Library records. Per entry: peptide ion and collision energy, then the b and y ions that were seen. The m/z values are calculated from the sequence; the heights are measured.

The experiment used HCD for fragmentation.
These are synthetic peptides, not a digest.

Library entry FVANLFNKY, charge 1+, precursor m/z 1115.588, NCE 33
    pic 247.1441 / 73 = b2
    pic 310.1761 / 44 = y2
    pic 318.1812 / 38 = b3
    pic 424.2191 / 47 = y3
    pic 432.2242 / 89 = b4
    pic 545.3082 / 100 = b5
    pic 571.2875 / 50 = y4
    pic 684.3715 / 25 = y5
    pic 692.3766 / 23 = b6
    pic 798.4145 / 20 = y6
    pic 806.4196 / 11 = b7
    pic 869.4516 / 29 = y7
    pic 934.5145 / 10 = b8
    pic 968.5200 / 3 = y8

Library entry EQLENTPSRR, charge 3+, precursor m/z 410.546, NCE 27
    pic 175.1190 / 4 = y1
    pic 258.1085 / 3 = b2
    pic 258.1561 / 6 = y4++
    pic 308.6799 / 8 = y5++
    pic 365.7014 / 39 = y6++
    pic 430.2227 / 70 = y7++
    pic 486.7647 / 100 = y8++
    pic 515.3049 / 3 = y4
    pic 550.7940 / 4 = y9++

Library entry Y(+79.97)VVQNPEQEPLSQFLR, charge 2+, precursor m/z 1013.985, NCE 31
    pic 175.1190 / 7 = y1
    pic 288.2030 / 4 = y2
    pic 343.1053 / 34 = b2
    pic 435.2714 / 7 = y3
    pic 442.1738 / 24 = b3
    pic 563.3300 / 5 = y4
    pic 570.2324 / 9 = b4
    pic 650.3621 / 14 = y5
    pic 672.3513 / 15 = y11++
    pic 684.2753 / 11 = b5
    pic 729.3728 / 3 = y12++
    pic 763.4461 / 1 = y6
    pic 860.4988 / 70 = y7
    pic 989.5414 / 29 = y8
    pic 1117.6000 / 19 = y9
    pic 1167.4718 / 3 = b9
    pic 1246.6426 / 8 = y10
    pic 1343.6954 / 100 = y11
    pic 1457.7383 / 29 = y12
    pic 1585.7969 / 5 = y13

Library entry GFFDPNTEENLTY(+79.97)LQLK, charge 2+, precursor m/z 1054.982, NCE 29
    pic 147.1128 / 32 = y1
    pic 205.0972 / 65 = b2
    pic 260.1969 / 42 = y2
    pic 352.1656 / 23 = b3
    pic 388.2554 / 29 = y3
    pic 467.1925 / 43 = b4
    pic 501.3395 / 58 = y4
    pic 744.3691 / 51 = y5
    pic 821.8898 / 100 = y13++
    pic 845.4169 / 76 = y6
    pic 908.3785 / 12 = b8
    pic 958.5009 / 38 = y7
    pic 1072.5438 / 42 = y8
    pic 1201.5864 / 25 = y9
    pic 1330.6290 / 27 = y10
    pic 1431.6768 / 30 = y11
    pic 1642.7723 / 34 = y13

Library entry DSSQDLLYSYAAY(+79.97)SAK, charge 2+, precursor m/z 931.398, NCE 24
    pic 147.1128 / 2 = y1
    pic 305.1819 / 8 = y3
    pic 418.1569 / 7 = b4
    pic 533.1838 / 12 = b5
    pic 548.2116 / 9 = y4
    pic 619.2487 / 8 = y5
    pic 646.2679 / 23 = b6
    pic 690.2858 / 18 = y6
    pic 759.3519 / 25 = b7
    pic 786.8527 / 8 = y13++
    pic 830.3687 / 3 = y14++
    pic 853.3492 / 24 = y7
    pic 922.4153 / 41 = b8
    pic 940.3812 / 70 = y8
    pic 1009.4473 / 6 = b9
    pic 1103.4445 / 100 = y9
    pic 1216.5286 / 57 = y10
    pic 1243.5477 / 3 = b11
    pic 1329.6127 / 17 = y11
    pic 1444.6396 / 16 = y12

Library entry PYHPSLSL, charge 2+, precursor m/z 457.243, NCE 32
    pic 110.0706 / 68 = H immonium
    pic 132.1019 / 100 = y1
    pic 219.1339 / 63 = y2
    pic 261.1234 / 5 = b2
    pic 291.6372 / 26 = b5++
    pic 348.1792 / 2 = b6++
    pic 391.6952 / 7 = b7++
    pic 398.1823 / 89 = b3
    pic 495.2350 / 4 = b4
    pic 516.3028 / 9 = y5
    pic 582.2671 / 30 = b5
    pic 695.3511 / 19 = b6
    pic 782.3832 / 14 = b7
    pic 816.4250 / 3 = y7

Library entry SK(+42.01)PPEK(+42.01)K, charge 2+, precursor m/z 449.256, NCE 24
    pic 258.1448 / 47 = b2
    pic 317.2183 / 2 = y2
    pic 320.6869 / 12 = y5++
    pic 355.1976 / 1 = b3
    pic 543.3137 / 5 = y4
    pic 640.3665 / 100 = y5

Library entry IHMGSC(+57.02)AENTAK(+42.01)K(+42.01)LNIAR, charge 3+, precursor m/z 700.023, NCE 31
    pic 175.1190 / 22 = y1
    pic 246.1561 / 28 = y2
    pic 251.1503 / 38 = b2
    pic 359.2401 / 15 = y3
    pic 378.7400 / 6 = y6++
    pic 382.1907 / 15 = b3
    pic 439.2122 / 2 = b4
    pic 443.6809 / 4 = b8++
    pic 463.7927 / 24 = y7++
    pic 473.2831 / 58 = y4
    pic 499.3113 / 4 = y8++
    pic 500.7024 / 4 = b9++
    pic 526.2442 / 5 = b5
    pic 549.8351 / 2 = y9++
    pic 551.2263 / 12 = b10++
    pic 586.3671 / 84 = y5
    pic 686.2749 / 10 = b6
    pic 756.4727 / 100 = y6
    pic 756.8503 / 4 = b13++
    pic 757.3120 / 23 = b7
    pic 886.3546 / 27 = b8
    pic 926.5782 / 96 = y7
    pic 997.6153 / 46 = y8
    pic 1000.3975 / 20 = b9
    pic 1098.6630 / 12 = y9
    pic 1101.4452 / 7 = b10
    pic 1172.4823 / 17 = b11
    pic 1212.7059 / 9 = y10
    pic 1342.5879 / 15 = b12

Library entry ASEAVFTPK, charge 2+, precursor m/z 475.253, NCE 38
    pic 147.1128 / 14 = y1
    pic 159.0764 / 18 = b2
    pic 244.1656 / 100 = y2
    pic 288.1190 / 17 = b3
    pic 345.2133 / 27 = y3
    pic 359.1561 / 3 = b4
    pic 492.2816 / 15 = y4
    pic 591.3501 / 13 = y5
    pic 662.3872 / 24 = y6
    pic 791.4298 / 6 = y7
    pic 878.4618 / 3 = y8

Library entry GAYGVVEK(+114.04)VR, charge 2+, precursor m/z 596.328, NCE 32
    pic 129.0659 / 2 = b2
    pic 175.1190 / 8 = y1
    pic 274.1874 / 6 = y2
    pic 292.1292 / 7 = b3
    pic 349.1506 / 20 = b4
    pic 372.7218 / 4 = y5++
    pic 422.2560 / 2 = y6++
    pic 448.2191 / 6 = b5
    pic 450.7667 / 1 = y7++
    pic 516.3253 / 14 = y3
    pic 532.2984 / 4 = y8++
    pic 645.3679 / 46 = y4
    pic 744.4363 / 100 = y5
    pic 843.5047 / 22 = y6
    pic 900.5261 / 66 = y7
    pic 1063.5895 / 8 = y8

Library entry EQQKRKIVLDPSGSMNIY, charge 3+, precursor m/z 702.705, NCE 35
    pic 182.0812 / 68 = y1
    pic 258.1085 / 5 = b2
    pic 295.1652 / 17 = y2
    pic 386.1670 / 3 = b3
    pic 456.2747 / 3 = b7++
    pic 505.8089 / 5 = b8++
    pic 562.3510 / 12 = b9++
    pic 619.8644 / 50 = b10++
    pic 668.3908 / 5 = b11++
    pic 670.3631 / 8 = b5
    pic 711.9068 / 11 = b12++
    pic 740.4175 / 30 = b13++
    pic 783.9335 / 92 = b14++
    pic 798.4581 / 5 = b6
    pic 849.4538 / 47 = b15++
    pic 906.4753 / 100 = b16++
    pic 911.5421 / 10 = b7
    pic 963.0173 / 6 = b17++
    pic 1010.6105 / 11 = b8
    pic 1123.6946 / 13 = b9
    pic 1238.7216 / 66 = b10